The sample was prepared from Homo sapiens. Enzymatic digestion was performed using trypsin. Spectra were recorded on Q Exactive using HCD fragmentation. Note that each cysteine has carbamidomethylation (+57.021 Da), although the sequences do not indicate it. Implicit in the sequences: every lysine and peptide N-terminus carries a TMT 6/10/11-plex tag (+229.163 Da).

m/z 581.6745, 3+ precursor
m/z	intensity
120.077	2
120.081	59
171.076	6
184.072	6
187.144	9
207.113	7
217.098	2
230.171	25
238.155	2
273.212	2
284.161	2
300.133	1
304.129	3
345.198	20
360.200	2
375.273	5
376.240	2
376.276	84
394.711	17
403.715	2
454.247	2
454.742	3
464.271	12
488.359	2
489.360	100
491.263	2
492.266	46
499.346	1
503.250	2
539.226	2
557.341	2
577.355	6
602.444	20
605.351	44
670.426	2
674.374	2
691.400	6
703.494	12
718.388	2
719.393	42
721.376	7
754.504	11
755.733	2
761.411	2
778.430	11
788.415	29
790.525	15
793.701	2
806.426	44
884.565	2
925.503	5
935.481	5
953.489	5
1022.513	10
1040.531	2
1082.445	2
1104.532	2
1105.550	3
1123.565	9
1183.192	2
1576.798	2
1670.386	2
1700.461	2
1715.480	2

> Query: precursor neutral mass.
The expression (m/z − 1.00728) × 3 evaluates to 1742.002 Da.

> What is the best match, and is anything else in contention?
DFLNSFSTLLK
Reliability: 99%
Next best: none

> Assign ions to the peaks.
* 489.360 = y2
* 376.276 = y1
* 120.081 = immonium F
* 492.266 = b2
* 605.351 = b3
* 806.426 = b5
* 719.393 = b4
* 788.415 = b5-H2O
* 230.171 = cleaved tag
* 345.198 = b1
* 602.444 = y3
* 790.525 = y5
* 464.271 = a2
* 703.494 = y4
* 778.430 = a5
* 1022.513 = b7-H2O
* 1123.565 = b8-H2O
* 577.355 = a3
* 691.400 = y10-NH3²⁺
* 953.489 = b6
* 935.481 = b6-H2O
* 925.503 = a6
* 1040.531 = b7

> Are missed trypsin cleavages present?
No site was missed.

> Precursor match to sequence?
Using the theoretical m/z of 581.6746, one obtains an error of -0.2 ppm.